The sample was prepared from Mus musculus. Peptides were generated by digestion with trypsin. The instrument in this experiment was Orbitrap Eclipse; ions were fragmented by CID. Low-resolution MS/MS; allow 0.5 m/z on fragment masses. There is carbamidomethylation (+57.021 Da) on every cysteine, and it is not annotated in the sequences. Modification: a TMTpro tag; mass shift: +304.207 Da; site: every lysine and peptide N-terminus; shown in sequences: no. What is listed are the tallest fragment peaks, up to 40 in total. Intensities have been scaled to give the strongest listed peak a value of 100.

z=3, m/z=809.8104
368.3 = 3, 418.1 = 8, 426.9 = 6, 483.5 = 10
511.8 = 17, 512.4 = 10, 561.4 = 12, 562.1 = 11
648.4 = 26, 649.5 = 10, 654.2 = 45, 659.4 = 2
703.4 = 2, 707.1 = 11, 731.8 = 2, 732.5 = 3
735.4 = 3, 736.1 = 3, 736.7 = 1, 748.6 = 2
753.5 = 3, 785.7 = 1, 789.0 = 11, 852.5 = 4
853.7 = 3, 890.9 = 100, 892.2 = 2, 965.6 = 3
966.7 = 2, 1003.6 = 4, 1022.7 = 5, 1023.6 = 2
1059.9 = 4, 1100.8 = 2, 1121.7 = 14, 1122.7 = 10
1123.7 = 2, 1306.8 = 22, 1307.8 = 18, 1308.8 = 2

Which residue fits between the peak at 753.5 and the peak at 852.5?
Difference 99.0, in line with valine (V) (residue mass 99.1).

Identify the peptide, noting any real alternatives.
AYLTVLGVPEKPQISGF (99%)

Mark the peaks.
{"426.9": "b5++", "483.5": "b6++", "511.8": "b7++", "561.4": "b8++", "648.4": "y6+", "649.5": "y6+ isotope", "654.2": "y9++", "703.4": "y10++", "735.4": "b4-H2O+", "753.5": "b4+", "852.5": "b5+", "853.7": "b5+ isotope", "890.9": "b11++", "965.6": "b6+", "966.7": "b6+ isotope", "1003.6": "b13++", "1022.7": "b7+", "1023.6": "b7+ isotope", "1059.9": "b14++", "1121.7": "b8+", "1122.7": "b8+ isotope", "1306.8": "y9+", "1307.8": "y9+ isotope"}

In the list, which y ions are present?
y6, y9 and y10.

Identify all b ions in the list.
b4, b5, b6, b7, b8, b11, b13 and b14.

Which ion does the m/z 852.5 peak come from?
You are looking at b5+ at m/z 852.5, which corresponds to the first 5 residues (AYLTV), charge 1+.